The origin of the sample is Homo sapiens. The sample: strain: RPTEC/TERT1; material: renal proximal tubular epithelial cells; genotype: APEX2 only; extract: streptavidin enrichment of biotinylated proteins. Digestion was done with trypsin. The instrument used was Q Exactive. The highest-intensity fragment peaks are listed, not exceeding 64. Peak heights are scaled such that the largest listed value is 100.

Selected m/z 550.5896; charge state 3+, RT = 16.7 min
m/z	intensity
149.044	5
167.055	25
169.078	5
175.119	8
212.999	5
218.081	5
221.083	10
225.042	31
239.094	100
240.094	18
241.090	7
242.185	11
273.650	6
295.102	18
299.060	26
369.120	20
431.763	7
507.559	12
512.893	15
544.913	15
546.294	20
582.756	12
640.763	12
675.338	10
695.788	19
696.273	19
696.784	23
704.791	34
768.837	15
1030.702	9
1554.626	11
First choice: LKEDC[Carbamidomethyl]NNTENKER (prob. 99%)
Monoisotopic mass: 1648.7475 Da; Precursor error: -0.3 ppm; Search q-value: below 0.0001; Source protein: SH3 domain-binding protein 4 (SH3BP4, Q9P0V3); Residues: 805-817; Order not fixed by the main ion series: E3-D4, C5-T8, N10-E12
What each peak is:
y1 175.12
b2 242.19
y4++ 273.65
y12+++ 512.89
precursor-NH3+++ 544.91
y4 546.29
y9++ 582.76
y5 675.34
y11-H2O++ 695.79
y11-NH3++ 696.27
y11++ 704.79
y12++ 768.84